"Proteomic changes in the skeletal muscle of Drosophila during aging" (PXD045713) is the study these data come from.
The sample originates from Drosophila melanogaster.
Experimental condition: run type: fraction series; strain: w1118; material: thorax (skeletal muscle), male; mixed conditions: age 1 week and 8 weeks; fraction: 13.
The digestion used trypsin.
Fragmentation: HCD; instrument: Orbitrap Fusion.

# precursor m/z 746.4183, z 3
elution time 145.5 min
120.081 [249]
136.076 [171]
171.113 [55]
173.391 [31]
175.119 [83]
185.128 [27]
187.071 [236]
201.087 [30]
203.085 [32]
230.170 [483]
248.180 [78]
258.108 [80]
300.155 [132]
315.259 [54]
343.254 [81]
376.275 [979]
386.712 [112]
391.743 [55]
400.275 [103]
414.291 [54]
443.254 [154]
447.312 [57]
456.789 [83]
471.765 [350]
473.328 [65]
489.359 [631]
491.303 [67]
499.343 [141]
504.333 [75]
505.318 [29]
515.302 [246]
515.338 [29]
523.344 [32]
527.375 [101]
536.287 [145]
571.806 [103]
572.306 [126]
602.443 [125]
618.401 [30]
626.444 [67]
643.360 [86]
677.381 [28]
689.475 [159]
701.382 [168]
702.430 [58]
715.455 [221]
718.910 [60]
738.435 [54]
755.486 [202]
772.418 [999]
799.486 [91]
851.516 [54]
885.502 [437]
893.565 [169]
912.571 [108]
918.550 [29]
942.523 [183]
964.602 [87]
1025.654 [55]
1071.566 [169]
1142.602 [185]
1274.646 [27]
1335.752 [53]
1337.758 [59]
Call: [TMT6plex]-VADWALGEAMAFGSLLK[TMT6plex] - secure, 99%
Mods: a TMT 6/10/11-plex tag on the N-terminus and a TMT 6/10/11-plex tag on K17 | Molecular formula: C98[13C]8H167N21[15N]2O27S | Monoisotopic mass: 2236.2332 Da | Cleavages seen: 14 of 16 | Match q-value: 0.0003
Peak labels: 120.081 imm. F, 171.113 int LG, 185.128 int AL, 187.071 int AD, 201.087 int EA, 203.085 int AM, 230.170 intact tag, 258.108 int GEA, 300.155 int LGE, 376.275 y1, 400.275 b2, 489.359 y2, 515.302 b3, 602.443 y3, 689.475 y4, 701.382 b4, 772.418 b5, 885.502 b6, 893.565 y6, 942.523 b7, 964.602 y7, 1071.566 b8, 1142.602 b9